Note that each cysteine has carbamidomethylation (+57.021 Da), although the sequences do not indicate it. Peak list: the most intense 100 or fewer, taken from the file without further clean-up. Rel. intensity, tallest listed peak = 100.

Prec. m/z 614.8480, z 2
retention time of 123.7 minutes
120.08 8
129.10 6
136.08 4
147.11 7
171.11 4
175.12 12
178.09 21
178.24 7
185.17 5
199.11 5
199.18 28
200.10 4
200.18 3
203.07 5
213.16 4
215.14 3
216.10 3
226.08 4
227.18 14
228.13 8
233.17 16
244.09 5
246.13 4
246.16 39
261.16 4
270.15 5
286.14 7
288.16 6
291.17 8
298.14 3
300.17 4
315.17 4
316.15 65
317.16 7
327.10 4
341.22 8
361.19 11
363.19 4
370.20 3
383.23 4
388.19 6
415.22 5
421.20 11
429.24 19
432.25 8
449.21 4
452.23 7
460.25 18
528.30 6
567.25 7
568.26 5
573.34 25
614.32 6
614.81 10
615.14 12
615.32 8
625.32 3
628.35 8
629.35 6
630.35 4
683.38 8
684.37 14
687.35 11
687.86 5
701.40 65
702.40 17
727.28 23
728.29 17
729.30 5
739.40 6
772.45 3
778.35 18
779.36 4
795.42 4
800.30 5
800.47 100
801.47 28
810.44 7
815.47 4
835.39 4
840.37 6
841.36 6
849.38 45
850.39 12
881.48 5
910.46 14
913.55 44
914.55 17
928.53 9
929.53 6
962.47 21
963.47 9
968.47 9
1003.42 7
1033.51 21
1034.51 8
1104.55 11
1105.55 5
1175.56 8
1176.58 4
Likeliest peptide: SDIIVQIVDAR, 99%
Modifications: none; Formula: C53H93N15O18; Error: -0.7 ppm; Bonds covered: 8 of 10; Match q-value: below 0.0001; Precursor neutral mass: 1227.681 Da
Peaks accounted for:
* 175.12 = y1
* 185.17 = int IV-28
* 199.18 = int II-28
* 200.18 = int II-28 isotope
* 203.07 = b2
* 213.16 = int IV
* 227.18 = int II
* 228.13 = int VQ
* 246.16 = y2
* 286.14 = int VDA
* 288.16 = a3
* 298.14 = b3-18
* 316.15 = b3
* 317.16 = b3 isotope
* 341.22 = int IVQ
* 429.24 = b4
* 460.25 = y4
* 528.30 = b5
* 573.34 = y5
* 684.37 = y6-17
* 701.40 = y6
* 702.40 = y6 isotope
* 800.47 = y7
* 801.47 = y7 isotope
* 913.55 = y8
* 914.55 = y8 isotope

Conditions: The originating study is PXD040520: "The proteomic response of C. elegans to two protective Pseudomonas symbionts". Sample source (organism): Caenorhabditis elegans. Conditions of this sample: material: whole body; genotype: wild type; treatment: Pseudomonas lurida MYb11; time: 12 h post L4 (young adult); medium: peptone-free medium plates. Proteolysis: trypsin. Instrument: Orbitrap Fusion Lumos; fragmentation: HCD.